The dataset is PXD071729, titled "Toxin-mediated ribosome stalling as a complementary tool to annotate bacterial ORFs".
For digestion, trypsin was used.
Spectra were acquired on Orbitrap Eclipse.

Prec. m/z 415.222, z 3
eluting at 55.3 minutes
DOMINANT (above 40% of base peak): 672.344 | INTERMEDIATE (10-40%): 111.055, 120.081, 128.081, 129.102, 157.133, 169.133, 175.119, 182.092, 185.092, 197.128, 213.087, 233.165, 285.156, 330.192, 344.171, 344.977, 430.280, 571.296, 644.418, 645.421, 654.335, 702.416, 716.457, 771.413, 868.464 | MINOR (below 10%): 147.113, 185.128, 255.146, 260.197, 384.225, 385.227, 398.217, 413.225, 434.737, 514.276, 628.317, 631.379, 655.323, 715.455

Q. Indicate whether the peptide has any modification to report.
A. No modifications to list.

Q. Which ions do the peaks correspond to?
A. immonium F (120.081), internal PV-CO (169.133), y1 (175.119), internal DP-CO (185.092), internal PV (197.128), internal DP (213.087), a2 (233.165), y3 (413.225), y8²⁺ (434.737), y4 (514.276), y5 (571.296), y6-H2O (654.335), y6-NH3 (655.323), y6 (672.344), y7 (771.413), y8 (868.464)

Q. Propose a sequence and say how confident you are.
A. IFDPVTGTTHR (90%)

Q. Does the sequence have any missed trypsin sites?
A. Missed cleavages: none.

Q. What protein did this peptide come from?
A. Protein RecA (recA, P9WHJ3), residues 259 to 269.